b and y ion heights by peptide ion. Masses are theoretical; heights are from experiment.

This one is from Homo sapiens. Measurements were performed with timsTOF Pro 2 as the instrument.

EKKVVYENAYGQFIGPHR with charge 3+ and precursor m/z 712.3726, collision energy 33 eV
312.18 : 23 "y2"
386.24 : 8 "b3"
409.23 : 44 "y3"
427.74 : 32 "y7++"
456.25 : 22 "y8++"
466.25 : 69 "y4"
485.31 : 41 "b4"
531.28 : 21 "b9++"
537.78 : 40 "y9++"
579.34 : 100 "y5"
584.38 : 15 "b5"
612.82 : 21 "b10++"
630.32 : 24 "y11++"
641.33 : 49 "b11++"
694.84 : 9 "y12++"
705.36 : 27 "b12++"
726.40 : 49 "y6"
747.44 : 14 "b6"
776.37 : 56 "y13++"
854.46 : 27 "y7"
875.44 : 20 "y15++"
876.48 : 53 "b7"
911.48 : 27 "y8"
912.47 : 36 "b16++"
939.49 : 28 "y16++"
1061.56 : 40 "b9"
1074.55 : 28 "y9"
1145.59 : 27 "y10"
1224.63 : 16 "b10"
1409.71 : 14 "b12"

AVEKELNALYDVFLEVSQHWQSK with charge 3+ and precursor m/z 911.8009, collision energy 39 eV
234.14 : 30 "y2"
428.25 : 13 "b4"
500.25 : 100 "y8++"
548.28 : 25 "y4"
623.82 : 27 "b11++"
670.38 : 24 "b6"
685.34 : 23 "y5"
694.85 : 59 "y11++"
900.43 : 35 "y7"
968.54 : 23 "b9"
999.50 : 41 "y8"
1089.05 : 13 "y18++"
1093.56 : 67 "b19++"
1128.54 : 12 "y9"
1153.58 : 46 "y19++"
1241.63 : 28 "y10"
1246.63 : 11 "b11"
1250.63 : 23 "b21++"
1345.70 : 43 "b12"
1388.70 : 27 "y11"

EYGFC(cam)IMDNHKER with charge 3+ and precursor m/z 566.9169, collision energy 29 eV
304.16 : 14 "y2"
399.70 : 38 "y6++"
432.26 : 56 "y3"
465.22 : 50 "y7++"
521.76 : 100 "y8++"
569.32 : 33 "y4"
601.77 : 59 "y9++"
675.31 : 26 "y10++"
683.36 : 47 "y5"
703.82 : 21 "y11++"
798.39 : 13 "y6"
929.43 : 45 "y7"
1042.51 : 15 "y8"
1202.54 : 28 "y9"

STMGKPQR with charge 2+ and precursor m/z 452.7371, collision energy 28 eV
303.18 : 42 "y2"
320.13 : 19 "b3"
400.23 : 56 "y3"
528.33 : 22 "y4"
585.35 : 100 "y5"
716.39 : 46 "y6"
817.43 : 18 "y7"

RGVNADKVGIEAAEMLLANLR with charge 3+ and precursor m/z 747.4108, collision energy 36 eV
288.20 : 7 "y2"
402.25 : 28 "y3"
420.74 : 100 "b8++"
427.24 : 9 "b4"
449.25 : 36 "b9++"
473.28 : 24 "y4"
505.79 : 39 "b10++"
570.31 : 42 "b11++"
586.37 : 7 "y5"
605.83 : 36 "b12++"
613.31 : 7 "b6"
641.35 : 30 "b13++"
699.45 : 29 "y6"
705.87 : 28 "b14++"
741.40 : 7 "b7"
750.42 : 48 "y14++"
771.39 : 33 "b15++"
827.93 : 8 "b16++"
830.49 : 44 "y7"
840.47 : 20 "b8"
897.49 : 14 "b9"
1010.57 : 32 "b10"
1030.57 : 29 "y9"
1101.61 : 7 "y10"
1139.62 : 8 "b11"
1230.65 : 25 "y11"

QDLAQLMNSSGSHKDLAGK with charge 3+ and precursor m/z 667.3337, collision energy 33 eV
244.09 : 82 "b2"
275.17 : 31 "y3"
357.18 : 55 "b3"
388.26 : 88 "y4"
428.21 : 85 "b4"
456.75 : 72 "y9++"
500.26 : 85 "y10++"
503.28 : 56 "y5"
543.78 : 29 "y11++"
600.80 : 69 "y12++"
631.38 : 56 "y6"
666.32 : 75 "y13++"
722.86 : 100 "y14++"
768.44 : 43 "y7"
786.89 : 40 "y15++"
806.87 : 39 "b15++"
822.41 : 67 "y16++"
878.95 : 70 "y17++"
912.49 : 23 "y9"
936.47 : 28 "y18++"
999.52 : 70 "y10"
1001.47 : 10 "b9"
1200.60 : 46 "y12"
1331.64 : 37 "y13"
1444.72 : 14 "y14"

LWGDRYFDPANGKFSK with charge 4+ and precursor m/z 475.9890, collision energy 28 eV
234.14 : 100 "y2"
300.17 : 49 "b2"
381.21 : 9 "y3"
424.73 : 57 "y8++"
509.31 : 23 "y4"
566.33 : 36 "y5"
611.29 : 60 "b10++"
680.37 : 87 "y6"
751.41 : 42 "y7"
801.39 : 30 "y14++"
1053.48 : 19 "b8"
1221.57 : 47 "b10"

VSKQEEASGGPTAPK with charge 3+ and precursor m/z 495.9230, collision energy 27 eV
416.25 : 45 "y4"
513.30 : 17 "y5"
627.35 : 48 "y7"
693.85 : 45 "y14++"
714.38 : 100 "y8"
859.42 : 17 "b8"
914.46 : 35 "y10"

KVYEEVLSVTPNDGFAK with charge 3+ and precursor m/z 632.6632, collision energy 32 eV
425.21 : 62 "y8++"
649.32 : 77 "b5"
651.31 : 15 "y6"
748.36 : 32 "y7"
748.39 : 54 "b6"
849.41 : 14 "y8"
948.50 : 14 "b8"
1035.51 : 100 "y10"
1047.57 : 32 "b9"

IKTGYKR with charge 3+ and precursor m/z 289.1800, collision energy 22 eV
303.21 : 28 "y2"
312.68 : 34 "y5++"
466.28 : 11 "y3"
523.30 : 75 "y4"
624.35 : 100 "y5"